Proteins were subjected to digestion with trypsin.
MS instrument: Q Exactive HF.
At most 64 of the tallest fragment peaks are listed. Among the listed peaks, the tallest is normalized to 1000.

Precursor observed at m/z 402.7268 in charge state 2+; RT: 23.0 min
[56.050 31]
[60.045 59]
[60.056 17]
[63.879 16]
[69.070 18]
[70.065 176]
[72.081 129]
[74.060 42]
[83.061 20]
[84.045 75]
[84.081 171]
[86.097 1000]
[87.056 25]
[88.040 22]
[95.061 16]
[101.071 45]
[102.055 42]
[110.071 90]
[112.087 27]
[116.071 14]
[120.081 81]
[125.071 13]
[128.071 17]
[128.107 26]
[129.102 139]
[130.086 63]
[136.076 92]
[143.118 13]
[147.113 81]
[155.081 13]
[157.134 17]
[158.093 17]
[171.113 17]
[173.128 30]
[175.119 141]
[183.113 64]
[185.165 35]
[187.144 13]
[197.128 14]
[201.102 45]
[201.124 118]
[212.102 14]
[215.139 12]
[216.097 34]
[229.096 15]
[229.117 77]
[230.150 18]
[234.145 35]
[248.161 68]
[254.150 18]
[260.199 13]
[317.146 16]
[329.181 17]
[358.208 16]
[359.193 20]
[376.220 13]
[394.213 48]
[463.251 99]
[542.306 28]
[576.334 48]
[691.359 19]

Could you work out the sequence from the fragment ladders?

The precursor ion at m/z 402.7268 carries charge 2+, so its neutral mass is 803.439 Da.

For the y series, read from the C-terminus and start from water plus a proton (19.018):
y1 147.113: +128.095 = K
y2 248.161: +101.048 = T
y3 376.220: +128.059 = Q
y4 463.251: +87.031 = S
y5 576.334: +113.083 = L/I
y6 691.359: +115.025 = D
From: last y ion; to: whole peptide (MH+); difference: 113.09 = L/I

Match = LDISQTK, mass (calc.) = 803.439 Da. The mass differences alone cannot distinguish L from I.

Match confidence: confident
Annotated peaks: 86.097 [imm. L/I], 84.081 [imm. K-NH3], 129.102 [y1-H2O+], 201.124 [a2+], 463.251 [y4+], 147.113 [y1+], 229.117 [b2+], 84.045 [imm. Q-NH3], 248.161 [y2+], 130.086 [y1-NH3+], 60.045 [imm. S], 394.213 [p-NH3++], 576.334 [y5+], 101.071 [imm. Q], 74.060 [imm. T], 216.097 [internal SQ], 88.040 [imm. D], 359.193 [y3-NH3+], 691.359 [y6+], 230.150 [y2-H2O+], 329.181 [internal ISQ], 317.146 [internal SQT], 358.208 [y3-H2O+], 376.220 [y3+]